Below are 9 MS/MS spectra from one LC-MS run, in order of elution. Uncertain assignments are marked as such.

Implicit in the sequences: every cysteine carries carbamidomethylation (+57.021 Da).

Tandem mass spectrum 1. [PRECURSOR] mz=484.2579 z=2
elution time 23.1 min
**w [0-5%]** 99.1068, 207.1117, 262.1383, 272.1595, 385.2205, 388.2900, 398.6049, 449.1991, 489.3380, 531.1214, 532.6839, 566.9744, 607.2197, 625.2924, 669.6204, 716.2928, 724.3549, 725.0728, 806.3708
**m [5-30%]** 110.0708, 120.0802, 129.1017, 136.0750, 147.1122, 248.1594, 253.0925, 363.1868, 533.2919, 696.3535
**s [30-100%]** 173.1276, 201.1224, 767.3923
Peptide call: TVAYGLDTK
Confidence: almost certain
Mods: none
Peaks accounted for: y1-H2O at 129.1017, immonium Y at 136.0750, y1 at 147.1122, a2 at 173.1276, b2 at 201.1224, y2 at 248.1594, b3 at 272.1595, y3 at 363.1868, internal YGLD at 449.1991, y5 at 533.2919, y6 at 696.3535, y7 at 767.3923

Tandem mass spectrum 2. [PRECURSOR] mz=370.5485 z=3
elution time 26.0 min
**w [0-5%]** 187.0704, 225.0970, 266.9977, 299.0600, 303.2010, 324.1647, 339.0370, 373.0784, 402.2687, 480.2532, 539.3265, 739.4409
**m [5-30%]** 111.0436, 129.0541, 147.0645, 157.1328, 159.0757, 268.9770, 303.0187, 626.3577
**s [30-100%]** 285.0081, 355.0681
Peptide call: AIDALSHVGVK
Confidence: highly likely
Mods: none
Peaks accounted for: a2 at 157.1328, y3 at 303.2010, y4 at 402.2687, y5 at 539.3265, y6 at 626.3577, y7 at 739.4409

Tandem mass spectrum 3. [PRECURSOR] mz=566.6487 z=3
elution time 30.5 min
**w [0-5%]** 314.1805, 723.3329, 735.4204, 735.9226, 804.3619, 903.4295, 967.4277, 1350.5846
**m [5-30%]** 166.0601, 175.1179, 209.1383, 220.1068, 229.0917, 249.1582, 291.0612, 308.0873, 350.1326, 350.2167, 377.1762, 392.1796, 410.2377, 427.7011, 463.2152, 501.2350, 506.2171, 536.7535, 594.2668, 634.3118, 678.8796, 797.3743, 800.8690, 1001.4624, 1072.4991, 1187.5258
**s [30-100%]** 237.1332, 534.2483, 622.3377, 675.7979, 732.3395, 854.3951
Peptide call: GGNLIVTEQGIREGVR
Confidence: highly likely
Mods: none
Peaks accounted for: y1 at 175.1179, b3 at 229.0917, y3-NH3 at 314.1805, y11^2 at 622.3377, y12^2 at 678.8796, y13^2 at 735.4204, y13^2 M+1 at 735.9226
Likely interfering peptide: VHLYDAFGYKESDR, charge 3, m/z 567.27; its peaks: b2 at 237.1332, b3 at 350.2167, y3 at 377.1762, y4 at 506.2171, y5 at 634.3118, y6 at 797.3743, y7 at 854.3951, b8 at 903.4295, y8 at 1001.4624, y9 at 1072.4991, y10 at 1187.5258, y11 at 1350.5846

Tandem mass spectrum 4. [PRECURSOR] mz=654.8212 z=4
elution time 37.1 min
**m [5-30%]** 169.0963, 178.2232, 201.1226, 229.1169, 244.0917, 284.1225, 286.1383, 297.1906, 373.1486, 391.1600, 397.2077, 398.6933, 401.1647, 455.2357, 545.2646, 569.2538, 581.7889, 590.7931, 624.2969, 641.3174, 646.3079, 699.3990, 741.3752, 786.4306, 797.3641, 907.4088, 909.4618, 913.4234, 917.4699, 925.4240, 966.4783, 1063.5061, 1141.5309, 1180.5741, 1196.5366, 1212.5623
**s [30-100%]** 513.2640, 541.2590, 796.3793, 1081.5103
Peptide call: ADVHNPNAPMLEQHTIGFVPASDR
Confidence: about even
Peaks accounted for: b3 at 286.1383, y5 at 545.2646, b17^2 at 913.4234, b23-H2O^2 at 1212.5623

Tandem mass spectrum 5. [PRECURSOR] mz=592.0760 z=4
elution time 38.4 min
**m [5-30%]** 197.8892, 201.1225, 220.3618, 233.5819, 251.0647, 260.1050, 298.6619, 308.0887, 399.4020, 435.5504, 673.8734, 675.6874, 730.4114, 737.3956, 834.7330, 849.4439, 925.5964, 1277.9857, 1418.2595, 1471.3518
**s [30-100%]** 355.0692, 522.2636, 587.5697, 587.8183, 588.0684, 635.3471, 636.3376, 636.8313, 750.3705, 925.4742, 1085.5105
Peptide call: QLVSHGHFLVNGVKVDIPSYR
Confidence: highly likely
Mods: none
Peaks accounted for: y4 at 522.2636, prec-H2O^4 at 587.5697, prec-NH3^4 at 587.8183, prec-NH3^4 M+1 at 588.0684, y5 at 635.3471, b12-H2O^2 at 636.3376, b12-NH3^2 at 636.8313, y12^2 at 673.8734, y18^3 at 675.6874, y13^2 at 730.4114, y6 at 750.3705, y7 at 849.4439

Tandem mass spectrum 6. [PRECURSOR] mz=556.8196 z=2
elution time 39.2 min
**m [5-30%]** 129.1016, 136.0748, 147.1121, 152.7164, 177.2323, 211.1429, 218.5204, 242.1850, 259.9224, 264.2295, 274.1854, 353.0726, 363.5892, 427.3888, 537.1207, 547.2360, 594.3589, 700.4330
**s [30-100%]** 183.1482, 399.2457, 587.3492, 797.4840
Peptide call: SDIPIGVNIGK
Confidence: highly likely
Mods: none
Peaks accounted for: y1-H2O at 129.1016, y1 at 147.1121, internal IP-CO at 183.1482, internal IP at 211.1429, y8^2 at 399.2457, y6 at 587.3492, internal PIGVNI at 594.3589, y7 at 700.4330, y8 at 797.4840

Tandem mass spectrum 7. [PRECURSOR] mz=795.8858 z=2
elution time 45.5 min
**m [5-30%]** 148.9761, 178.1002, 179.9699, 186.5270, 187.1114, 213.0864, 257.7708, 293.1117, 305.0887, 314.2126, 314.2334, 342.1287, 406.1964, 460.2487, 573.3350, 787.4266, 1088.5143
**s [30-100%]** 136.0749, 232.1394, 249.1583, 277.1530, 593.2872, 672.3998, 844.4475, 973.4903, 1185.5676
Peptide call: LYEPDEGDVLLDGR
Confidence: almost certain
Mods: none
Peaks accounted for: immonium Y at 136.0749, internal PD at 213.0864, y2 at 232.1394, a2 at 249.1583, b2 at 277.1530, internal YE at 293.1117, internal EPD at 342.1287, b3 at 406.1964, y4 at 460.2487, y5 at 573.3350, y11^2 at 593.2872, y6 at 672.3998, y7 at 787.4266, y8 at 844.4475, y9 at 973.4903, y10 at 1088.5143, y11 at 1185.5676

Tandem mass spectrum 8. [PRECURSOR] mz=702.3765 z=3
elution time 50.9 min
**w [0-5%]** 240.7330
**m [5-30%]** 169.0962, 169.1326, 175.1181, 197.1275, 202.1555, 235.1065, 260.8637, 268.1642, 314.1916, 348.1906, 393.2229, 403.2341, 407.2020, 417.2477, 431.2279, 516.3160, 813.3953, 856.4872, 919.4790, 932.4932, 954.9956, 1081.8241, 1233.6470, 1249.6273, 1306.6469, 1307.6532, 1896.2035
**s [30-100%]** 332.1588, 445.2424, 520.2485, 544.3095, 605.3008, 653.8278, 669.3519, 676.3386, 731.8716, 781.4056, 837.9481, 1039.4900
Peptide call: VPAYLVGVGPLPEHAPDFAR
Confidence: almost certain
Mods: none
Peaks accounted for: internal PA at 169.0962, a2 at 169.1326, y1 at 175.1181, b2 at 197.1275, internal AY at 235.1065, b3 at 268.1642, internal PAY at 332.1588, internal AYL at 348.1906, y3 at 393.2229, a4 at 403.2341, y7^2 at 407.2020, b4 at 431.2279, internal PAYL at 445.2424, a5 at 516.3160, y9^2 at 520.2485, b5 at 544.3095, y5 at 605.3008, y12^2 at 653.8278, y19^3 at 669.3519, y6 at 676.3386, y14^2 at 731.8716, y15^2 at 781.4056, y7 at 813.3953, y16^2 at 837.9481, b9 at 856.4872, y17^2 at 919.4790, y18^2 at 954.9956, y9 at 1039.4900, y11 at 1249.6273, y12 at 1306.6469, y12 M+1 at 1307.6532

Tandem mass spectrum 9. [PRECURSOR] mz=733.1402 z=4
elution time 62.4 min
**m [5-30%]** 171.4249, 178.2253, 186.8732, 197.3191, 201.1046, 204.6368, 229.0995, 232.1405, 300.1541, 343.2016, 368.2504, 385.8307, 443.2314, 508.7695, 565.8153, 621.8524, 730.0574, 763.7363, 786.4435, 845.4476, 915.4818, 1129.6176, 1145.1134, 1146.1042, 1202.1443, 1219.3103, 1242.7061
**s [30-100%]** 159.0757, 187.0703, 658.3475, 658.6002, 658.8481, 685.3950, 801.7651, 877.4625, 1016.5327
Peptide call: DALPMLTSTQKWESVLLTETPEKVGR
Confidence: highly likely
Mods: none
Peaks accounted for: a2 at 159.0757, b2 at 187.0703, internal PM-CO at 201.1046, internal PM at 229.0995, y2 at 232.1405, b3 at 300.1541, y6^2 at 343.2016, internal PMLT at 443.2314, y9^2 at 508.7695, y11^2 at 621.8524, y23^4 at 658.3475, y23^4 M+1 at 658.6002, y23^4 M+2 at 658.8481, y6 at 685.3950, y19^3 at 730.0574, y20^3 at 763.7363, y7 at 786.4435, y23^3 at 877.4625, y8 at 915.4818, y9 at 1016.5327, y10 at 1129.6176, y20^2 at 1145.1134, y11 at 1242.7061

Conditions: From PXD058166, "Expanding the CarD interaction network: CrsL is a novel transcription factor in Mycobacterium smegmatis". The sample was sourced from Mycolicibacterium smegmatis. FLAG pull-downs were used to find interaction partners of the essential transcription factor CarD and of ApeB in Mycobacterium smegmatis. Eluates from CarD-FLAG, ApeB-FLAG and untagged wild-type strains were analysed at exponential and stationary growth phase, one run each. The sample: material: cells; genotype: CarD-FLAG; treatment: anhydrotetracycline induction; dose: 1 ng/mL anhydrotetracycline; time: stationary phase (24 h); medium: Middlebrook 7H9 with 0.2% glycerol and 0.05% Tween 80; extract: anti-FLAG immunoprecipitation eluate. The protease used was trypsin. The measurements used Orbitrap Fusion Lumos as the mass spectrometer and HCD for fragmentation.